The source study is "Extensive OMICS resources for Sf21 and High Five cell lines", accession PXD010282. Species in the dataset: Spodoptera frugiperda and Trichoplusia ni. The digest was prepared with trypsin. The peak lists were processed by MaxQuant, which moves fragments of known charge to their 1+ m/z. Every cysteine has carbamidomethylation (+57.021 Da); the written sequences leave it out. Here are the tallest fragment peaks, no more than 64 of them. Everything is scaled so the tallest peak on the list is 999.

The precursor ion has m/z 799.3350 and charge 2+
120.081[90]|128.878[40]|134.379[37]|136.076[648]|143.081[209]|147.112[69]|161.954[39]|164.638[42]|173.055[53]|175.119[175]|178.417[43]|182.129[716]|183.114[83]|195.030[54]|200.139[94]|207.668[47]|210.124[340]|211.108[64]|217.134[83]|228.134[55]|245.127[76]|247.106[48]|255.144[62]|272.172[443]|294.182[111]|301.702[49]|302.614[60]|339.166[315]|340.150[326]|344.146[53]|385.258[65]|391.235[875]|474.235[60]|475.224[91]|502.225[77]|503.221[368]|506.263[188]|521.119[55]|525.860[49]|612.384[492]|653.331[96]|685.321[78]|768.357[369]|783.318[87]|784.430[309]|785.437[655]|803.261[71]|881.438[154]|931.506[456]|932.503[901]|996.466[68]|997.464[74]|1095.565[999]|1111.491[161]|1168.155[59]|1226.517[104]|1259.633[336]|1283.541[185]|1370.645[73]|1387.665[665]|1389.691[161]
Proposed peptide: AAGDGDDDLDFDPFK (99%)
PTMs: none | Calculated mass: 1596.6580 Da | Bonds covered: 12 of 14 | Neutral mass: 1596.655 Da
Assignments: 147.11 -> y1, 294.18 -> y2, 391.24 -> y3, 506.26 -> y4, 653.33 -> y5, 768.36 -> y6, 881.44 -> y7, 996.47 -> y8, 1111.49 -> y9, 1226.52 -> y10, 1283.54 -> y11, 143.08 -> b2, 344.15 -> int. DDL, 120.08 -> imm. F, 997.46 -> y8 isotope